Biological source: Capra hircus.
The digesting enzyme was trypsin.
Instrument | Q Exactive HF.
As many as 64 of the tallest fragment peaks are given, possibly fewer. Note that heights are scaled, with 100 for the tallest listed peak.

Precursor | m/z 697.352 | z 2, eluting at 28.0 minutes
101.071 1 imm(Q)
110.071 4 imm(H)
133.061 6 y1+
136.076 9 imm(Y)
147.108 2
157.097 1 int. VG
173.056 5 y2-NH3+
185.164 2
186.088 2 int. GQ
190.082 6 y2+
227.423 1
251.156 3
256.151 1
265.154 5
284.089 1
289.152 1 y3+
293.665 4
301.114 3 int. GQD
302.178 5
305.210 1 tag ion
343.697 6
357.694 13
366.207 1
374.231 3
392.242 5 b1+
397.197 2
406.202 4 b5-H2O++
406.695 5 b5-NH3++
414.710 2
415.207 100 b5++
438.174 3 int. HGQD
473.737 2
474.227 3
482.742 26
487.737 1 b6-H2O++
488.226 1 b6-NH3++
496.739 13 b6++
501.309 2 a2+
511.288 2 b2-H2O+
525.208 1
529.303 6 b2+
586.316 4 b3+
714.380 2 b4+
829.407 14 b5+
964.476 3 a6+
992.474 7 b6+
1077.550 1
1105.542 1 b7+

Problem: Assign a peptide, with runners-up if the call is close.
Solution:
  [iTRAQ8plex]-SHGQDYLVGN, probability 99%

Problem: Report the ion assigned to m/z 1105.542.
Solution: The identity of the m/z 1105.542 peak is b7+: the first 7 residues (SHGQDYL), charge 1+.

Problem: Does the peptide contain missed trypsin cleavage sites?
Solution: No, none.

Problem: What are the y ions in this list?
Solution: y1, y2 and y3.

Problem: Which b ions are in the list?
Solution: b1, b2, b3, b4, b5, b6 and b7.